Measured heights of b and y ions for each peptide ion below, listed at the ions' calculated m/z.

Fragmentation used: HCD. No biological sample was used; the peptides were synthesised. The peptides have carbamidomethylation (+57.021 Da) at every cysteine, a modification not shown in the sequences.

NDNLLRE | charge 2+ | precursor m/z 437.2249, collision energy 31
148.060 9 y1
230.077 51 b2
304.162 85 y2
344.120 12 b3
417.246 100 y3
530.330 75 y4
644.373 96 y5
759.400 37 y6

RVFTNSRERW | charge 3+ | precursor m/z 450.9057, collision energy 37
205.097 14 y1
256.177 72 b2
361.198 34 y2
367.191 10 y5(2+)
403.245 100 b3
424.212 7 y6(2+)
431.238 41 b7(2+)
474.736 14 y7(2+)
490.241 55 y3
495.759 34 b8(2+)
504.293 52 b4
548.270 55 y8(2+)
573.810 7 b9(2+)
597.804 52 y9(2+)
618.336 28 b5
646.342 17 y4
705.368 17 b6

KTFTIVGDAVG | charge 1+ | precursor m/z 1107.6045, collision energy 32
230.150 10 b2
377.218 16 b3
478.266 34 b4
591.350 100 b5
630.346 9 y7
690.419 77 b6
747.440 20 b7
862.467 67 b8
933.504 80 b9
1032.572 73 b10

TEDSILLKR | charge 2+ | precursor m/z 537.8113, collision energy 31
175.119 16 y1
231.098 42 b2
303.214 10 y2
321.737 2 y5(2+)
346.124 17 b3
365.253 7 y6(2+)
416.298 20 y3
422.766 17 y7(2+)
433.157 10 b4
487.287 13 y8(2+)
529.382 50 y4
546.241 3 b5
642.466 19 y5
659.325 1 b6
729.498 33 y6
844.525 100 y7
973.568 7 y8

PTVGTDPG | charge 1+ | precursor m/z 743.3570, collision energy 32
173.092 42 y2
199.108 34 b2
288.119 14 y3
298.176 16 b3
355.198 10 b4
446.188 4 y5
456.245 11 b5
545.257 10 y6
571.272 100 b6

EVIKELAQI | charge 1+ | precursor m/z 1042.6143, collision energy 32
229.118 52 b2
260.160 3 y2
331.198 5 y3
342.202 24 b3
444.282 2 y4
573.324 2 y5
599.340 100 b5
701.419 36 y6
712.424 63 b6
783.461 46 b7
814.503 13 y7
911.520 23 b8